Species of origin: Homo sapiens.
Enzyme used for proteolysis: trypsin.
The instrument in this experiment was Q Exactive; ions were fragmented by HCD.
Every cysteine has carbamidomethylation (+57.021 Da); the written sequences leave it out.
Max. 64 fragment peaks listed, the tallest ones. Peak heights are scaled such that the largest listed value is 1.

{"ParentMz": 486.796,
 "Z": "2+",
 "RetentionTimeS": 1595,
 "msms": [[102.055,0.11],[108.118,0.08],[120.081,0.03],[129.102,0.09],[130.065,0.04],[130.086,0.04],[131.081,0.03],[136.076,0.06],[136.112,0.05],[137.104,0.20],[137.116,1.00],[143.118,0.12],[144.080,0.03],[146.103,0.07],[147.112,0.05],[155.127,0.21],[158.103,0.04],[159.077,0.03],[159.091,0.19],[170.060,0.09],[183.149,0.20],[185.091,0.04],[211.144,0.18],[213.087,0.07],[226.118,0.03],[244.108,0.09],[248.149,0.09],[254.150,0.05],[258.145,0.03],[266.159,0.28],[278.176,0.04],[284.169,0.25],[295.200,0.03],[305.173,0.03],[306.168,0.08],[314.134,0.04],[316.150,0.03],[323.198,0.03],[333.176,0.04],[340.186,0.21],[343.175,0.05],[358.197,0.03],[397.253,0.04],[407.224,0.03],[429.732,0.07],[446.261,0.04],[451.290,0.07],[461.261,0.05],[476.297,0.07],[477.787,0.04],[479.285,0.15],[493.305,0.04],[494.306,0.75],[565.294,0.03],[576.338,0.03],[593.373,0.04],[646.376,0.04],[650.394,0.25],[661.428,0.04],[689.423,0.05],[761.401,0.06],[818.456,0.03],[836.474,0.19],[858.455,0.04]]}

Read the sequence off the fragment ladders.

Precursor m/z = 486.796, charge = 2+, neutral mass = 971.577 Da.

The y series is read from the C-terminus and starts from water plus a proton (19.018):
y1 155.127: +136.109 = K(+8.01)
y2 284.169: +129.042 = E
y3 397.253: +113.084 = L/I
y4 494.306: +97.053 = P
y5 593.373: +99.067 = V
y6 650.394: +57.021 = G
y7 836.474: +186.080 = W
How far from the last y ion to MH+? 136.11 = K(+8.01)

b ladder from the N-terminus, baseline proton = 1.007:
b ion 323.198: +322.191 = unidentified residues
b ion 479.285: +156.087 = possibly R, or G + V
b ion 576.338: +97.053 = P
b ion 689.423: +113.085 = L/I
b ion 818.456: +129.033 = E
Step from the last b ion to MH+ less water: 136.12 = K(+8.01)

The peptide matched here is K[+8.0142]WGVPIEK[+8.0142]; its mass is calculated as 971.578 Da. Telling L from I takes more than these masses.

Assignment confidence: 0.99
Explained peaks: 102.055 = immonium E, 137.116 = y1-18, 155.127 = y1, 159.091 = immonium W, 183.149 = internal PI-28, 211.144 = internal PI, 244.108 = internal WG, 254.150 = internal GVP, 266.159 = y2-18, 284.169 = y2, 295.200 = a2, 306.168 = b2-17, 323.198 = b2, 340.186 = internal PIE, 343.175 = internal WGV, 397.253 = y3, 451.290 = a4, 476.297 = y4-18, 477.787 = p-18^2, 479.285 = b4, 494.306 = y4, 576.338 = b5, 593.373 = y5, 650.394 = y6, 661.428 = a6, 689.423 = b6, 818.456 = b7, 836.474 = y7